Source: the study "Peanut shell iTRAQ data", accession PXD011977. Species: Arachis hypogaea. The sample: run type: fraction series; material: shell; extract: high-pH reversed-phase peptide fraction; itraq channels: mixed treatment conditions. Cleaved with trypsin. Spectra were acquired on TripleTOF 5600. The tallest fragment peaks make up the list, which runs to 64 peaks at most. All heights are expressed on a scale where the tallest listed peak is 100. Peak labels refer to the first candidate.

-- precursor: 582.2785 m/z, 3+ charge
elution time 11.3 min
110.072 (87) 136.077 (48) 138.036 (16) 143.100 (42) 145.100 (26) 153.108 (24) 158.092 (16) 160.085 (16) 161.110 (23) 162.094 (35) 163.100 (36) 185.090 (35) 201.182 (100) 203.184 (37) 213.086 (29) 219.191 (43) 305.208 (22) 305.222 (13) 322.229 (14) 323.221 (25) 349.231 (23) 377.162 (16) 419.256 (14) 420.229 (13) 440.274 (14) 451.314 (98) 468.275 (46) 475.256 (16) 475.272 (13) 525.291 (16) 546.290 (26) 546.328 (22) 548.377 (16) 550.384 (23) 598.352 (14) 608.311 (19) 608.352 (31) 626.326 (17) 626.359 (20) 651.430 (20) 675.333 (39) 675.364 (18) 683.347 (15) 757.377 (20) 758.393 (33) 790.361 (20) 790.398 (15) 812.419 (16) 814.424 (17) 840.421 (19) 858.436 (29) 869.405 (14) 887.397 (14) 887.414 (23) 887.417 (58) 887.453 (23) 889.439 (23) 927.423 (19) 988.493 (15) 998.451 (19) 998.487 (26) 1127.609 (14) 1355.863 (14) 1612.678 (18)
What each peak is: 475.256 y5, 546.290 y6 +A, 675.333 y7 +E, 790.361 y8 +D, 887.417 y9 +P, 468.275 b1 +[iTRAQ8plex]-Y, 525.291 b2 +G, 757.377 b4 +TM, 858.436 b5 +T, 158.092 y1-NH3, 869.405 y9-H2O, 840.421 b5-H2O, 440.274 a1, 598.352 a3, 136.077 immonium Y, 305.208 whole tag
Proposed peptides: {"[iTRAQ8plex]-YGTMTPDEASAAAR": "confident"}
Modified residues: an iTRAQ 8-plex tag on the N-terminus; Chemical formula: C66[13C]7H117N20[15N]O26S; Calculated monoisotopic mass: 1743.8405 Da; Error: -15.3 ppm; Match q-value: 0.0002; Measured neutral mass: 1743.814 Da